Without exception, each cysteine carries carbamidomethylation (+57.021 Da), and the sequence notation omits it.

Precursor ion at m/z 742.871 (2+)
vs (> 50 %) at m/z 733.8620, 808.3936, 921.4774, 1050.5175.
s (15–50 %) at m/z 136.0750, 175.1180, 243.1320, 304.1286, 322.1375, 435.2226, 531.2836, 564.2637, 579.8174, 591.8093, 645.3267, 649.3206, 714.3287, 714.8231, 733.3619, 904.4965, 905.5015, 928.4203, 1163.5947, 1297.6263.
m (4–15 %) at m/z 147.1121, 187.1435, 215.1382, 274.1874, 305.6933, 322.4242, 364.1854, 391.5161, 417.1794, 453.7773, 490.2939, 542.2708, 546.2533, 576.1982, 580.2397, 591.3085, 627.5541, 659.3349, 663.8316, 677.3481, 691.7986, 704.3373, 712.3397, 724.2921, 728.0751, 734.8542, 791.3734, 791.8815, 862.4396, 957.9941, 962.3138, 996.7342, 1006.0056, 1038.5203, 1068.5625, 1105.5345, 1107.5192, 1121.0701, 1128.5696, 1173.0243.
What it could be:
  ASYLEIYNEQVR (0.99)
Mods: none
Calculated mass: 1483.7307 Da
Share of listed intensity explained: 57%
Peak assignments: y1 = 175.1180 | y2 = 274.1874 | y4 = 531.2836 | y5 = 645.3267 | y6 = 808.3936 | y7 = 921.4774 | y8 = 1050.5175 | y9 = 1163.5947 | y10++ = 663.8316 | b3 = 322.1375 | b4 = 435.2226 | b5 = 564.2637 | b6 = 677.3481 | y6-NH3 = 791.3734 | b3-H2O = 304.1286 | b5-H2O = 546.2533 | b6-H2O = 659.3349 | precursor-H2O++ = 733.8620 | internal LE-CO = 215.1382 | internal LE = 243.1320 | internal SYL = 364.1854 | imm(Y) = 136.0750

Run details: Fragmentation was carried out by HCD. The sample consists of synthetic peptides.